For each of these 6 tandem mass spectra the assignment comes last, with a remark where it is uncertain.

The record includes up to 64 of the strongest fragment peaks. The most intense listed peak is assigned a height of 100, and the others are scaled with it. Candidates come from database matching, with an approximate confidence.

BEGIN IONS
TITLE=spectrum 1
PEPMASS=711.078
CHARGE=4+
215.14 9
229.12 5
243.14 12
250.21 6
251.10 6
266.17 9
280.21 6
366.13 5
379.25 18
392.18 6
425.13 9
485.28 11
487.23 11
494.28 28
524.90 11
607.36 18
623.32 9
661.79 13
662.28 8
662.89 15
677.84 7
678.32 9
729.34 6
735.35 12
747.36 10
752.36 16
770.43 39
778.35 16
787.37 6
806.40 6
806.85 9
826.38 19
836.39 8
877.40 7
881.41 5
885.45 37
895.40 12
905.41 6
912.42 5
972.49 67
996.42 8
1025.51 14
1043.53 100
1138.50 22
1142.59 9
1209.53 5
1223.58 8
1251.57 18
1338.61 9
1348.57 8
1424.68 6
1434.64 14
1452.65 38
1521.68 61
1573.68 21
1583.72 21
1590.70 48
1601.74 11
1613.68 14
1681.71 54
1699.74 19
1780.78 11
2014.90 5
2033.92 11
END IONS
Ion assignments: a2 = 215.14 | int. LD = 229.12 | b2 = 243.14 | y2 = 266.17 | int. SDY = 366.13 | y3 = 379.25 | int. DYL = 392.18 | y4 = 494.28 | y5 = 607.36 | b12-H3PO4 2+ = 677.84 | y13 2+ = 752.36 | y6 = 770.43 | b7-H3PO4 = 806.40 | b13 2+ = 806.85 | y7 = 885.45 | y16-NH3 2+ = 912.42 | y8 = 972.49 | y9-H2O = 1025.51 | y9 = 1043.53 | b9 = 1138.50 | y10 = 1142.59 | a10 = 1223.58 | b10 = 1251.57 | b11 = 1338.61 | b12-H2O = 1434.64 | b12 = 1452.65 | y14-NH3 = 1573.68 | b14-H3PO4 = 1601.74 | b14-H2O = 1681.71 | b14 = 1699.74 | b15-H2O = 1780.78
Hits:
1) IETM[Oxidation]NK[Label:2H(4)]S[Phospho]PHISNC[Carbamidomethyl]SVASDYLDLDK[Label:2H(4)] (0.85)
2) IET[Phospho]M[Oxidation]NK[Label:2H(4)]SPHISNC[Carbamidomethyl]SVASDYLDLDK[Label:2H(4)] (0.15)
These differ only in where the modification sits.
Source protein: RAD51-associated protein 1 (RAD51AP1, Q96B01)

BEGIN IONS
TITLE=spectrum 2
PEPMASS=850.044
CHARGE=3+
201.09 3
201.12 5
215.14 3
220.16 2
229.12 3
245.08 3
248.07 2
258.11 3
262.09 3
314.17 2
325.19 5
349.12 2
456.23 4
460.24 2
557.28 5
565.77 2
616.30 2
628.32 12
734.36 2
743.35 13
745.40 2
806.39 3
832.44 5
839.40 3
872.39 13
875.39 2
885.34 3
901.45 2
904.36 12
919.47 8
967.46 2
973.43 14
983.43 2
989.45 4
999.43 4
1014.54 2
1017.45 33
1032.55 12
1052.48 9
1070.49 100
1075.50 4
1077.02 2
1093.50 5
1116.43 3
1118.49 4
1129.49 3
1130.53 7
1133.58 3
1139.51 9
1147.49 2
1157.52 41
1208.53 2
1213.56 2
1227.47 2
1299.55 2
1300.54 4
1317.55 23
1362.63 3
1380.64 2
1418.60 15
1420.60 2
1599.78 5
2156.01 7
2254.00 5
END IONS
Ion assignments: b2 = 201.12 | int. LT = 215.14 | int. SK[Label:2H(4)] = 220.16 | int. DL = 229.12 | int. ED = 245.08 | int. C[Carbamidomethyl]S = 248.07 | int. TC[Carbamidomethyl] = 262.09 | y3 = 325.19 | int. TC[Carbamidomethyl]S = 349.12 | y4 = 456.23 | b9-H3PO4 2+ = 460.24 | y5 = 557.28 | b10 2+ = 565.77 | b11 2+ = 616.30 | y6 = 628.32 | y7 = 743.35 | b8-H3PO4 = 806.39 | y8 = 872.39 | b8 = 904.36 | b9-H3PO4 = 919.47 | y9 = 973.43 | a9 = 989.45 | b9-H2O = 999.43 | b9 = 1017.45 | b10-H3PO4 = 1032.55 | y10-H2O = 1052.48 | y10 = 1070.49 | b10 = 1130.53 | b11-H3PO4 = 1133.58 | y11-H2O = 1139.51 | y11 = 1157.52 | b11-H2O = 1213.56 | y12-H2O = 1299.55 | y12-NH3 = 1300.54 | y12 = 1317.55 | b13-H3PO4 = 1380.64 | y13 = 1418.60
Hits:
1) SLSK[Label:2H(4)]S[Phospho]DSDLLTC[Carbamidomethyl]SPTEDATMGSR[Label:13C(6)] (0.45)
2) SLS[Phospho]K[Label:2H(4)]SDSDLLTC[Carbamidomethyl]SPTEDATMGSR[Label:13C(6)] (0.25)
3) SLSK[Label:2H(4)]SDS[Phospho]DLLTC[Carbamidomethyl]SPTEDATMGSR[Label:13C(6)] (0.25)
These differ only in where the modification sits.
Source protein: Ankyrin repeat and SAM domain-containing protein 1A (ANKS1A, Q92625)

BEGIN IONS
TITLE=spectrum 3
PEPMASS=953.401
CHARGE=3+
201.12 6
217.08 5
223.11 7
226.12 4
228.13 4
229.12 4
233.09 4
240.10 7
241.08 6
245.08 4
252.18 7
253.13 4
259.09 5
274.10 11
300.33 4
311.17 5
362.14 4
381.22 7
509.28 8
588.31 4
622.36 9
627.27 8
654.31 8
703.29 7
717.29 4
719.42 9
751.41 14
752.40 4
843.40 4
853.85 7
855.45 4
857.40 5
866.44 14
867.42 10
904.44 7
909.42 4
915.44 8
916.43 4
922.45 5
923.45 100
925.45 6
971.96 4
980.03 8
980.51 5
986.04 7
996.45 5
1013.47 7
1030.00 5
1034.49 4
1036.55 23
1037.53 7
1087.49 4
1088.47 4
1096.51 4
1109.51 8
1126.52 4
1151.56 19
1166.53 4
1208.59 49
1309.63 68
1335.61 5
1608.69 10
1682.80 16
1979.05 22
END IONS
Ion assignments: int. DI-CO = 201.12 | int. SE = 217.08 | a2 = 223.11 | int. DI = 229.12 | b2-H2O = 233.09 | int. EE-H2O = 241.08 | int. DE = 245.08 | y2 = 252.18 | int. EE = 259.09 | int. TGD = 274.10 | b3-H2O = 362.14 | y3 = 381.22 | y4 = 509.28 | y5 = 622.36 | y6 = 751.41 | b7 = 857.40 | y7 = 866.44 | y17-NH3 2+ = 909.42 | y8 = 923.45 | y9 = 1036.55 | y21-H3PO4 2+ = 1126.52 | y10 = 1151.56 | y21-H2O 2+ = 1166.53 | y11 = 1208.59 | y12 = 1309.63
Hits:
1) YSEEESK[Label:2H(4)]S[Phospho]STS[Phospho]GITGDIGDELQEAR[Label:13C(6)] (0.15)
2) YSEEESK[Label:2H(4)]SS[Phospho]TS[Phospho]GITGDIGDELQEAR[Label:13C(6)] (0.15)
3) YSEEES[Phospho]K[Label:2H(4)]SSTS[Phospho]GITGDIGDELQEAR[Label:13C(6)] (0.10)
4) YSEEESK[Label:2H(4)]S[Phospho]S[Phospho]TSGITGDIGDELQEAR[Label:13C(6)] (0.10)
These differ only in where the modification sits.

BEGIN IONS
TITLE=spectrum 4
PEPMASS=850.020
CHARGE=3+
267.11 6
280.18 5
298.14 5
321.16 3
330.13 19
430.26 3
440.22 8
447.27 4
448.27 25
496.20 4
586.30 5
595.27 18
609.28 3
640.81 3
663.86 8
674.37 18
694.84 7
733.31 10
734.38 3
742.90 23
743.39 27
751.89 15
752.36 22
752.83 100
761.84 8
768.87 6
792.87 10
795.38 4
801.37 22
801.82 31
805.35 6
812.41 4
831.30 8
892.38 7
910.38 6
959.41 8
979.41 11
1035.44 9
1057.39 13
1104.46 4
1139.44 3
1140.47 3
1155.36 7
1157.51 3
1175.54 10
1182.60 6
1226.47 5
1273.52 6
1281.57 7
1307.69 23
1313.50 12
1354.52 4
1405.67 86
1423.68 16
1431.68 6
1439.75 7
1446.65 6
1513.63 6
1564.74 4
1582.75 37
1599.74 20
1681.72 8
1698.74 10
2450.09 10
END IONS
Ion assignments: b2 = 267.11 | y4 = 440.22 | b11-H2O 2+ = 609.28 | y7 = 805.35 | y8 = 892.38 | y9 = 979.41 | b9 = 1035.44 | b10-H2O = 1104.46 | y10 = 1139.44 | y11 = 1226.47 | y12 = 1313.50 | y14 = 1513.63
Hits:
1) HEAGR[Label:13C(6)]S[Phospho]PVDSLSSC[Carbamidomethyl]SSSYDGSDR[Label:13C(6)] (0.90)
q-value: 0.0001 | Source protein: Myocyte-specific enhancer factor 2C (MEF2C, Q06413)

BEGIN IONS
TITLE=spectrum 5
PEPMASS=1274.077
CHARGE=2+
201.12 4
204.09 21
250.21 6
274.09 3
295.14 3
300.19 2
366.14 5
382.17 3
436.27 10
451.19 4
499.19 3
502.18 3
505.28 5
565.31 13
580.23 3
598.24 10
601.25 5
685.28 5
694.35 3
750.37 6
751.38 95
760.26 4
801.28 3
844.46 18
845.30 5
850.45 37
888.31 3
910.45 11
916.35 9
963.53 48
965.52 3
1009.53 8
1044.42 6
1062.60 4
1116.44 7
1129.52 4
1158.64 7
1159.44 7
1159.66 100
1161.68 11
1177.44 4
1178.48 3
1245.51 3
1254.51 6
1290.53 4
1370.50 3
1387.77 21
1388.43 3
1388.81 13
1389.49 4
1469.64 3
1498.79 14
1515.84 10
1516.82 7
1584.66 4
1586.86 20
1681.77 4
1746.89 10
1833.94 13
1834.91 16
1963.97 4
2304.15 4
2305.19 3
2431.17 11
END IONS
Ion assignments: y2 = 250.21 | y4 = 436.27 | y5 = 565.31 | y6 = 694.35 | y7 = 751.38 | y8 = 850.45 | y9 = 963.53 | y10 = 1062.60 | y11 = 1159.66 | b12-H3PO4 = 1177.44 | b13-H3PO4 = 1290.53 | b13-H2O = 1370.50 | y13 = 1387.77 | y14-NH3 = 1498.79 | y14 = 1515.84 | y15 = 1586.86 | y16 = 1746.89 | y17 = 1833.94
Hits:
1) VGSSS[Phospho]SESC[Carbamidomethyl]AQDLPVLVGEEGEVK[Label:2H(4)] (0.35)
2) VGSS[Phospho]SSESC[Carbamidomethyl]AQDLPVLVGEEGEVK[Label:2H(4)] (0.25)
3) VGSSSS[Phospho]ESC[Carbamidomethyl]AQDLPVLVGEEGEVK[Label:2H(4)] (0.20)
4) VGS[Phospho]SSSESC[Carbamidomethyl]AQDLPVLVGEEGEVK[Label:2H(4)] (0.15)
These differ only in where the modification sits.
Source protein: Protein SCAF11 (SCAF11, Q99590)

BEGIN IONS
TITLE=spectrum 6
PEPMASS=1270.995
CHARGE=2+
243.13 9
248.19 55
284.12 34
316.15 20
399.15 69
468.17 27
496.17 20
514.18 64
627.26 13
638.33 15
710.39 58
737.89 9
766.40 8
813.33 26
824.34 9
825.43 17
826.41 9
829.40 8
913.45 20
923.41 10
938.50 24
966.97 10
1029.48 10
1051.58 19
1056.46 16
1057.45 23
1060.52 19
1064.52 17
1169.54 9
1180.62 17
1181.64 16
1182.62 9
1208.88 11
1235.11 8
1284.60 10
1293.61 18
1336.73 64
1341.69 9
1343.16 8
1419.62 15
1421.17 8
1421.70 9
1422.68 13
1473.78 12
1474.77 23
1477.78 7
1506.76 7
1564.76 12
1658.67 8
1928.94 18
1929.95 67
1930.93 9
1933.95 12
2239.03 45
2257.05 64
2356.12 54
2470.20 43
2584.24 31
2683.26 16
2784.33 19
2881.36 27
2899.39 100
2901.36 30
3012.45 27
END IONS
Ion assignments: y2 = 248.19 | b3 = 316.15 | y6 = 638.33 | y7 = 766.40 | y8 = 913.45 | y9 = 1060.52 | y12 = 1419.62
Hits:
1) SVELEES[Phospho]S[Phospho]TDEDFFQSSTDPK[Label:2H(4)] (0.25)
2) S[Phospho]VELEES[Phospho]STDEDFFQSSTDPK[Label:2H(4)] (0.15)
3) SVELEES[Phospho]ST[Phospho]DEDFFQSSTDPK[Label:2H(4)] (0.15)
4) S[Phospho]VELEESS[Phospho]TDEDFFQSSTDPK[Label:2H(4)] (0.15)
These differ only in where the modification sits.

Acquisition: Source species: Homo sapiens. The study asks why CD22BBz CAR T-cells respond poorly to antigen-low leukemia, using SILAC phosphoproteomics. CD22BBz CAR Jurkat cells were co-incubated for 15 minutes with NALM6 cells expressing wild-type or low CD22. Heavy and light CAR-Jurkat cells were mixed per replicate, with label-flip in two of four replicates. The protease used was trypsin. Analysis was carried out on Q Exactive HF-X. Multiply charged fragments may be listed at their singly charged m/z, since the data were charge-deconvoluted.